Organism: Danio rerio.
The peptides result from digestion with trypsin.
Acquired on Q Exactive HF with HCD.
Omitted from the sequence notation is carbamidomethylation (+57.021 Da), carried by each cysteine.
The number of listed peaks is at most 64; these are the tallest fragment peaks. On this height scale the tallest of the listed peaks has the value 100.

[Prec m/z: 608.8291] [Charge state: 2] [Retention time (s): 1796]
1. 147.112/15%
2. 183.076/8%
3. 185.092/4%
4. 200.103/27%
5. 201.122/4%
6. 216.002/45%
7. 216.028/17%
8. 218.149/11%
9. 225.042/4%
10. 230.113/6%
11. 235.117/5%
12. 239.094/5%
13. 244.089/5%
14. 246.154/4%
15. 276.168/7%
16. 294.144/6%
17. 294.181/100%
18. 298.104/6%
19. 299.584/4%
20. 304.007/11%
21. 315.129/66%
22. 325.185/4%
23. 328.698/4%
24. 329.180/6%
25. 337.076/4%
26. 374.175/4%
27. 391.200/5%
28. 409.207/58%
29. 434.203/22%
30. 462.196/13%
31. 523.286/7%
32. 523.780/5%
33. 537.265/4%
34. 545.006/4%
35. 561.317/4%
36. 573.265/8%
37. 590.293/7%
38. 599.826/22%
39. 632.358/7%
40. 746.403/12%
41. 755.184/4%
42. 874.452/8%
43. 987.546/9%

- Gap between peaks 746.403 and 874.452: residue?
  Taking the difference yields 128.049, in agreement with glutamine (Q), residue mass 128.059.

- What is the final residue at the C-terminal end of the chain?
  Lysine, K.

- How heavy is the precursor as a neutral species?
  Neutral mass = 2 × (m/z − 1.00728) = 1215.644 Da.

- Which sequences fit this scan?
  QTLQNATIEAK
Confidence: near certain, 99%

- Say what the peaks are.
  y1 = 147.11, y2-NH3 = 201.12, y2 = 218.15, b2 = 230.11, b3-H2O = 325.19, y3-H2O = 329.18, y5 = 561.32, precursor-H2O 2+ = 599.83, y6 = 632.36, y7 = 746.40, y8 = 874.45, y9 = 987.55

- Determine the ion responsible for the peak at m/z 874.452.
  m/z 874.452 represents y8, namely the last 8 residues (QNATIEAK), charge 1+.

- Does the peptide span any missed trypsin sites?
  Zero.

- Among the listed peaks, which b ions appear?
  b2.

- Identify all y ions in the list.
  y1, y2, y5, y6, y7, y8 and y9.